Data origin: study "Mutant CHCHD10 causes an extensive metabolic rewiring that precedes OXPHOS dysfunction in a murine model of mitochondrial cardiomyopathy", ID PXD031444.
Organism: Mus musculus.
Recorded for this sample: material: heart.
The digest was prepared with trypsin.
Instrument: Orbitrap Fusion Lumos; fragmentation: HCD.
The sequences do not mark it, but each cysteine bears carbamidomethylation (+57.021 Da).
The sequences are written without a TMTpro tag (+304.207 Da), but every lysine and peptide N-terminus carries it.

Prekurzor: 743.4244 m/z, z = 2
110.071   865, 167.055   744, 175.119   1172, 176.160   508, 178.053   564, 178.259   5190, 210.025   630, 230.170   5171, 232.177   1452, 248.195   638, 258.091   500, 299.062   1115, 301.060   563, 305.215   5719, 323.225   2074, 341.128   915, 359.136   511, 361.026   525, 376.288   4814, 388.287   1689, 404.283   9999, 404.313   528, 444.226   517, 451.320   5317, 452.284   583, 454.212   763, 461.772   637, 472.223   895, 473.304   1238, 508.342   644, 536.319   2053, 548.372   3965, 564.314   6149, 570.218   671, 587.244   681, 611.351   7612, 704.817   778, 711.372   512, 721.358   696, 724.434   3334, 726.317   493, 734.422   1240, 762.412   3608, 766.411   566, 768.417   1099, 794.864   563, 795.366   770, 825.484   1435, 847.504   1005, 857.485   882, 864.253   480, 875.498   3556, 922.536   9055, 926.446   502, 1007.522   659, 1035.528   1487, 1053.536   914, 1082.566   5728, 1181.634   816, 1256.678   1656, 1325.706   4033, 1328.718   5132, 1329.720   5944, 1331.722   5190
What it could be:
- VCPTICK 99%
Modified residues: only the fixed ones | Theoretical neutral mass: 1484.8340 Da | Cleavages seen: 6 of 6 | Source protein: Insulin receptor (Insr, P15208) | Order not fixed by the main ion series: none
Explained peaks: 404.283 is b1 | 922.536 is y5 | 611.351 is y2 | 564.314 is b2 | 1082.566 is y6 | 305.215 is tag ion | 451.320 is y1 | 376.288 is a1 | 762.412 is b4 | 875.498 is b5 | 724.434 is y3 | 536.319 is a2 | 1035.528 is b6 | 825.484 is y4 | 734.422 is p-18^2 | 847.504 is a5 | 341.128 is internal CPT-18 | 472.223 is internal CPTI | 857.485 is b5-18 | 461.772 is y5^2 | 359.136 is internal CPT | 258.091 is internal CP